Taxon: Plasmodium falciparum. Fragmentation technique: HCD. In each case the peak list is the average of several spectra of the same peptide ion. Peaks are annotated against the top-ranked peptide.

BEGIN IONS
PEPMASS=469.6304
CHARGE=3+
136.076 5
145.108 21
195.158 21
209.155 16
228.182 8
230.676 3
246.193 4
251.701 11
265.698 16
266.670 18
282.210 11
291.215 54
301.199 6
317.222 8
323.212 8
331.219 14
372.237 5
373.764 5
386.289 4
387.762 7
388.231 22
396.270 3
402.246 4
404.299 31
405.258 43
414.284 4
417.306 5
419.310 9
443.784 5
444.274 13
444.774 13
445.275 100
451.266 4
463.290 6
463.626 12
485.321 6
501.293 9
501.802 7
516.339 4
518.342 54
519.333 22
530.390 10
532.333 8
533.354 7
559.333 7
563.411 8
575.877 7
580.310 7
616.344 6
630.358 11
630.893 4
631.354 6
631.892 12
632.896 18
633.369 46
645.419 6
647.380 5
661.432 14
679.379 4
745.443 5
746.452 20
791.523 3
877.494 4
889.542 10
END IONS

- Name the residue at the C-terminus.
  Lysine, symbol K.

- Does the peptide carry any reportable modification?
  Yes, the peptide has an iTRAQ 4-plex tag on the N-terminus, an iTRAQ 4-plex tag on K1 and an iTRAQ 4-plex tag on K8.

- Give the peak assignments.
  m/z 445.275: b5(2+)
m/z 291.215: y1
m/z 518.342: y3
m/z 633.369: y4
m/z 405.258: y2
m/z 388.231: y2-NH3
m/z 145.108: whole tag
m/z 746.452: y5
m/z 265.698: b2(2+)
m/z 209.155: b1(2+)
m/z 661.432: b3
m/z 331.219: b3(2+)
m/z 463.626: precursor-H2O(3+)
m/z 889.542: b5
m/z 530.390: b2
m/z 387.762: b4(2+)
m/z 616.344: y4-NH3
m/z 417.306: b1
m/z 877.494: y6

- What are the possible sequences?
  (+144.10)-K(+144.10)LMLDLNK(+144.10) (very high)

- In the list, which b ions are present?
  b1, b2, b3, b4 and b5.

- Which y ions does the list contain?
  y1, y2, y3, y4, y5 and y6.